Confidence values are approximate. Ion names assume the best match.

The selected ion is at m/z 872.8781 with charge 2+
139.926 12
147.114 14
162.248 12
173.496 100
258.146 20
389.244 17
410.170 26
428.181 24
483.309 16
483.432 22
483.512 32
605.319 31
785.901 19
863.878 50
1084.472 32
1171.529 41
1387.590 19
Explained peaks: 147.114 [y1+ +K]; 389.244 [y3+ +LE]; 605.319 [y5+ +SE]; 1084.472 [y9+]; 1171.529 [y10+ +S]; 1387.590 [y12+ +SE]; 258.146 [y2-H2O+]; 428.181 [b4-NH3+]; 863.878 [parent-H2O++]
Best candidate: QTQSESSNYDSELEK
Conf.: fairly confident, 90%
Mods: none
Formula: C70H109N19O33
Calculated mass: 1743.7435 Da
Error: -1.1 ppm
Explained intensity: 51%
Bonds covered: 6 of 14
Protein match: Transcriptional regulator ATRX (ATRX, P46100)
Protein positions: 809-823
Taxon: Homo sapiens

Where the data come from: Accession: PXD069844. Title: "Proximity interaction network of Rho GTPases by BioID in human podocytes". Sample origin: Homo sapiens. Experimental condition: material: immortalized podocytes, streptavidin pulldown; treatment: BioID bait Rac1; genotype: wild type. The digest was prepared with trypsin. The data come from Orbitrap Fusion.